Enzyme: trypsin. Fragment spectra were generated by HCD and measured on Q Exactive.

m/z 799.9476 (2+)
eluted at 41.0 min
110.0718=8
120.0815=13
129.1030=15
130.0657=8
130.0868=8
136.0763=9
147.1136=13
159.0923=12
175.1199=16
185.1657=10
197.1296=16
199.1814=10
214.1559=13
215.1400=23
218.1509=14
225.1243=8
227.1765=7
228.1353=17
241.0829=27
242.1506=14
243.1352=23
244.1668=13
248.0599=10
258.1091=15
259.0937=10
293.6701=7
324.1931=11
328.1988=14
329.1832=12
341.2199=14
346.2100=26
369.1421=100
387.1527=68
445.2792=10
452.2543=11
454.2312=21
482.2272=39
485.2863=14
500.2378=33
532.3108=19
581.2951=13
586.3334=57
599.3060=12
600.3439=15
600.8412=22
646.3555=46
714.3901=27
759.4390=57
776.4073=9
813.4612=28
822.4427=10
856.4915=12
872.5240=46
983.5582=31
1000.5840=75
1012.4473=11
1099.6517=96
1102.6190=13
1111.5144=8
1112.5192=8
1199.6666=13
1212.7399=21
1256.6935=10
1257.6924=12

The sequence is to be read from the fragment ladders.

With m/z 799.9476 and charge 2+, the precursor has a neutral mass of 1597.881 Da.

y-ion series, C-terminus onward, starting at 19.018 (water plus a proton):
y1 147.1136: +128.0958 = K
y2 218.1509: +71.0373 = A
y3 346.2100: +128.0591 = Q
y4 445.2792: +99.0692 = V
y5 532.3108: +87.0316 = S
y6 646.3555: +114.0447 = N
y7 759.4390: +113.0835 = L/I
y8 872.5240: +113.0850 = L/I
y9 1000.5840: +128.0600 = Q
y10 1099.6517: +99.0677 = V
y11 1212.7399: +113.0882 = L/I
Beyond the last y ion, up to the whole peptide (MH+): 386.15 = an unresolved gap

The b-ion series, read from the N-terminus, with a start of 1.007 (one proton):
b2 259.0937: +258.0864 = possibly E + E
b3 387.1527: +128.0590 = Q
b4 500.2378: +113.0851 = L/I
b5 599.3060: +99.0682 = V

From these steps alone: (258.0864 Da)QLVQLLNSVQAK. Leu and Ile weigh the same, so both are written L.

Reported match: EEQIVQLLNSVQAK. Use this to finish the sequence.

258.0864 Da is EE, whose residues add up to 258.085.
Total: 1597.868 Da calculated, 1597.881 Da from the precursor.

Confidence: 0.99
Explained peaks: 129.1030 y1-18, 130.0868 y1-17, 147.1136 y1, 199.1814 int. LL-28, 214.1559 int. QI-28, 218.1509 y2, 227.1765 int. LL, 228.1353 int. VQ, 241.0829 b2-18, 242.1506 int. QI, 258.1091 int. EQ, 259.0937 b2, 328.1988 y3-18, 329.1832 y3-17, 341.2199 int. QIV, 346.2100 y3, 369.1421 b3-18, 387.1527 b3, 445.2792 y4, 482.2272 b4-18, 500.2378 b4, 532.3108 y5, 581.2951 b5-18, 599.3060 b5, 646.3555 y6, 759.4390 y7, 822.4427 b7-18, 872.5240 y8, 983.5582 y9-17, 1000.5840 y9, 1099.6517 y10, 1212.7399 y11